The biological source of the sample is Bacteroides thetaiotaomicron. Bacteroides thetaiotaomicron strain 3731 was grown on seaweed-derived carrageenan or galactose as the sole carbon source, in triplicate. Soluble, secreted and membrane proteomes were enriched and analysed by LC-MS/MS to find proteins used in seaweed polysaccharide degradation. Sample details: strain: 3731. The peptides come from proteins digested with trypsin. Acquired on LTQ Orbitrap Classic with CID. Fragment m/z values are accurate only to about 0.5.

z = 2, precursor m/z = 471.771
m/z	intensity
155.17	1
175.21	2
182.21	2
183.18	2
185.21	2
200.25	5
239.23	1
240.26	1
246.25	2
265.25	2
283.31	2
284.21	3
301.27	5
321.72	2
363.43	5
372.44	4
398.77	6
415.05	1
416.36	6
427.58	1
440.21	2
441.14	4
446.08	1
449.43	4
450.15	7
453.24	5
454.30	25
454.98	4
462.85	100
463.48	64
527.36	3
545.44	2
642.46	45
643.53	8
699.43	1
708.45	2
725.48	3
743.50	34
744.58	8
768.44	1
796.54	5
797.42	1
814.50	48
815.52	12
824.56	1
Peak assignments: y(1) (175.21), y(3) (416.36), y(5) (642.46), y(6) (743.50), y(6)(2+) (372.44), y(7) (814.50), b(2) (200.25), b(3) (301.27), y(6)-H2O (725.48), y(6)-H2O(2+) (363.43), y(7)-H2O (796.54), y(7)-H2O(2+) (398.77), b(2)-NH3 (183.18), b(3)-H2O (283.31), b(3)-NH3 (284.21), prec-H2O(2+) (462.85), y(5)+i (643.53), y(6)+i (744.58), y(7)+i (815.52)
Candidate: KATPEQLR - very strong, 99%
Modifications: none
Calculated mass: 941.5294 Da
Matched intensity: 68%
Bond coverage: 5 of 7
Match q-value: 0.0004
Order not shown by the fragments: P4-E5, Q6-L7